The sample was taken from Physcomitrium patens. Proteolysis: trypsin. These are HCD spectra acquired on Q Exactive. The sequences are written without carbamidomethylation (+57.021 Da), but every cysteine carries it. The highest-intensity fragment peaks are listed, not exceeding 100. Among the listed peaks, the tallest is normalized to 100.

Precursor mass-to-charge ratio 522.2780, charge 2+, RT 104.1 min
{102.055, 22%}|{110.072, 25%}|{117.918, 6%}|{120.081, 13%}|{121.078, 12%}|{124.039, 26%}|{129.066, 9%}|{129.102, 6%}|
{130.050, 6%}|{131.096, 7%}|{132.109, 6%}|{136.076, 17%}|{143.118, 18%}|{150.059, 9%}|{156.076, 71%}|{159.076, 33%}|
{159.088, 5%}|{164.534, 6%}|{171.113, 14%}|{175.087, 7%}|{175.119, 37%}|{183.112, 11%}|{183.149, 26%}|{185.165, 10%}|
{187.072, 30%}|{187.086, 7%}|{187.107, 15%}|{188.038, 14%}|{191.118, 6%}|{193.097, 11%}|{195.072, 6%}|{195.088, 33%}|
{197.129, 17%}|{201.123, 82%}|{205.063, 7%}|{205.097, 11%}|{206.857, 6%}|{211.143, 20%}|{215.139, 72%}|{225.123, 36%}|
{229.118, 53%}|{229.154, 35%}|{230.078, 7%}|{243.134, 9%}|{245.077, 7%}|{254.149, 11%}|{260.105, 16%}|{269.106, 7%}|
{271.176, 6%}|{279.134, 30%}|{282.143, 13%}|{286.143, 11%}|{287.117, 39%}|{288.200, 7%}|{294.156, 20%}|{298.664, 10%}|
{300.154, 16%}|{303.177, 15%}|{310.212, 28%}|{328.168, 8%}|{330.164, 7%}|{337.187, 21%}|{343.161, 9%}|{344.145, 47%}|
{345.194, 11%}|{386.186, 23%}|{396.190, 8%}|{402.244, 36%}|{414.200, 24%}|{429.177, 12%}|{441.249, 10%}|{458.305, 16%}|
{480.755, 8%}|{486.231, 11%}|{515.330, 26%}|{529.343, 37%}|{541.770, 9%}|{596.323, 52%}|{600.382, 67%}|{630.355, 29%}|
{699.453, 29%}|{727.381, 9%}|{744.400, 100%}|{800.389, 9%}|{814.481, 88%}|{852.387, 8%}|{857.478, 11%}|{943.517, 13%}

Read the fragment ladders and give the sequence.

A neutral mass of 1042.541 Da follows from the precursor at m/z 522.2780 with charge 2+.

Series: y; read from: C-terminus; start: water plus a proton (19.018):
y1 175.119: +156.101 = R
y2 303.177: +128.058 = Q
y3 402.244: +99.067 = V
y4 515.330: +113.086 = L/I
y5 630.355: +115.025 = D
y6 744.400: +114.045 = N
y7 857.478: +113.078 = L/I
Last y -> MH+ (whole peptide): 186.07 = possibly W, or A + D, or E + G

Stepping through the b ions from the N-terminus, beginning from a proton (1.007):
b 187.072: +186.065 = possibly W, or A + D, or E + G
b 300.154: +113.082 = L/I
b 414.200: +114.046 = N

These singly charged ions give only part of the sequence: [186.065]LNDLVQR. Each L may be isoleucine.

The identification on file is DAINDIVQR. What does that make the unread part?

DA weighs 186.064, for the gap of 186.065.
Whole peptide: calculated 1042.541 Da, measured 1042.541.

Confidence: 99%
Assignments: 744.400 = y6; 175.119 = y1; 402.244 = y3; 159.076 = a2; 187.072 = b2; 630.355 = y5; 515.330 = y4; 414.200 = b4; 300.154 = b3; 303.177 = y2; 282.143 = b3-H2O; 857.478 = y7; 343.161 = IND internal; 727.381 = y6-NH3; 396.190 = b4-H2O
Likely also present: VEDVAAAVIR (2+), giving 229.118 = b2; 288.200 = y2; 344.145 = b3; 458.305 = y4; 529.343 = y5; 600.382 = y6; 699.453 = y7; 814.481 = y8; 943.517 = y9